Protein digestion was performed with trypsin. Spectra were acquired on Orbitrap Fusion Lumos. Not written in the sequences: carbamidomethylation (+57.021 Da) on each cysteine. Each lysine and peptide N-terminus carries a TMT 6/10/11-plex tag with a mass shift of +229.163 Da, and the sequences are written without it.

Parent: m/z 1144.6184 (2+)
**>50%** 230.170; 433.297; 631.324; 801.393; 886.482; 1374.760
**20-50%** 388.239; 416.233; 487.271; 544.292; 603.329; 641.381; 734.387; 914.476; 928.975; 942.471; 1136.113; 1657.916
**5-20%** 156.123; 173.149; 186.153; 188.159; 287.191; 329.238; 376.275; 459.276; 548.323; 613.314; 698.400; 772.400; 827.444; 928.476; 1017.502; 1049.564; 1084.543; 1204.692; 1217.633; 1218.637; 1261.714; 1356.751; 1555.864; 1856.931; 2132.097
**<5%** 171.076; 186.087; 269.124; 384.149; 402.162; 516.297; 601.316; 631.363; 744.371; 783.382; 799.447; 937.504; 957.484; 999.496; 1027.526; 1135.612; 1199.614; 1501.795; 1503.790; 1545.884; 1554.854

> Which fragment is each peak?
171.076 P[Oxidation]G internal, 230.170 tag ion, 287.191 b1, 376.275 y1, 388.239 a2, 416.233 b2, 433.297 y2, 459.276 a3, 487.271 b3, 516.297 a4, 544.292 b4, 548.323 y3, 603.329 a5, 613.314 b5-18, 631.324 b5, 631.363 y8^2, 641.381 P[Oxidation]GP[Oxidation]K internal, 698.400 P[Oxidation]GP[Oxidation]KG internal, 734.387 y5, 744.371 b6, 772.400 P[Oxidation]KGED internal, 783.382 b7-18, 801.393 b7, 827.444 P[Oxidation]GP[Oxidation]KGE internal, 886.482 a8, 914.476 b8, 928.476 b15^2, 1027.526 b9, 1084.543 b10, 1135.612 prec-18^2, 1136.113 prec-17^2, 1204.692 y7, 1261.714 y8, 1356.751 y9-18, 1374.760 y9, 1554.854 b12, 1555.864 b12 iso1, 1657.916 y12

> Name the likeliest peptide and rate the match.
#1 GEAGSP[Oxidation]GIP[Oxidation]GP[Oxidation]KGEDGK: 90%

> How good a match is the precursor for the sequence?
Against the calculated m/z of 1144.6205, the error is -1.8 ppm.

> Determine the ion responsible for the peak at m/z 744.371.
For m/z 744.371, the assignment is b6: the first 6 residues (GEAGSP), charge 1+.

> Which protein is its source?
Collagen alpha-1(III) chain (Col3a1, P08121), residues 449 to 465.